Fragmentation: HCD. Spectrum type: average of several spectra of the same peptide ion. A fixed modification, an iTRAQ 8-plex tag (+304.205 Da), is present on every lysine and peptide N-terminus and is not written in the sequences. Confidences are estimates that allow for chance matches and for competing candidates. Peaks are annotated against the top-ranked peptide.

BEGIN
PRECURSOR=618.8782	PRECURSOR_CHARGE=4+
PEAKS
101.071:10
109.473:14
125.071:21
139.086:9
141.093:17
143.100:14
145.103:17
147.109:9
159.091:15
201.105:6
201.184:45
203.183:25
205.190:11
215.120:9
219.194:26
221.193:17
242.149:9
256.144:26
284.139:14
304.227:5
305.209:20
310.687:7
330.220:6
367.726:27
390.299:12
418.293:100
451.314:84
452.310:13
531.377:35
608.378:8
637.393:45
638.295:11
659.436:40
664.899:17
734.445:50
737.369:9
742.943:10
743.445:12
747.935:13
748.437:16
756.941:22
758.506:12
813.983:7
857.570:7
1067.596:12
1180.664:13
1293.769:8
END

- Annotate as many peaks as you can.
  y1 +K: 451.314
y2 +W: 637.393
y3 +P: 734.445
y3^2: 367.726
b1 +I: 418.293
b2 +I: 531.377
b3 +Q: 659.436
b4 +V: 758.506
b5 +V: 857.570
b9^2: 664.899
b11^2 +PS: 756.941
y2-NH3^2: 310.687
b11-H2O^2: 747.935
a1: 390.299
IQ internal: 242.149
PW-CO internal: 256.144
PW internal: 284.139
immonium Q: 101.071
immonium W: 159.091
intact tag: 305.209
y1 iso1: 452.310
b11-H2O^2 iso1: 748.437

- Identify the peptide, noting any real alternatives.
  1. IIQVVSNRNPSLLPWK 0.99